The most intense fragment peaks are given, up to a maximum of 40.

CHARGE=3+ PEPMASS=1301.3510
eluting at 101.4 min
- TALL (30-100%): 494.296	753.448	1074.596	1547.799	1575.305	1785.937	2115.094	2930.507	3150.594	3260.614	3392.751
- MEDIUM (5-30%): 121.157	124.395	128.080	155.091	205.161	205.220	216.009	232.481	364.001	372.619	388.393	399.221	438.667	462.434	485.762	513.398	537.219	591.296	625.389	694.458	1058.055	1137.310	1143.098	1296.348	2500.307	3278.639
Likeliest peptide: TPISLLQGYTESIVDGIVTEPDEIKESLAIVLDESK (90%)
Calculated monoisotopic mass: 3901.0347 Da; Precursor error: -0.9 ppm; Bond coverage: 9 of 35
Fragment assignments: b_4 at 399.221; y_9^2 at 494.296; y_5 at 591.296; b_6 at 625.389; b_7 at 753.448; y_19^2 at 1058.055; b_10 at 1074.596; y_21^2 at 1143.098; y_29^2 at 1575.305; y_16 at 1785.937; y_19 at 2115.094; y_30-NH3 at 3260.614

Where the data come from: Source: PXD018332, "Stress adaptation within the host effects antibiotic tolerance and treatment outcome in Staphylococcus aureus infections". The sample material stems from Staphylococcus aureus. The sample: extract: insoluble protein fraction, trypsin digest. Proteins were cut into peptides with trypsin. Tandem mass spectra were obtained on Q Exactive.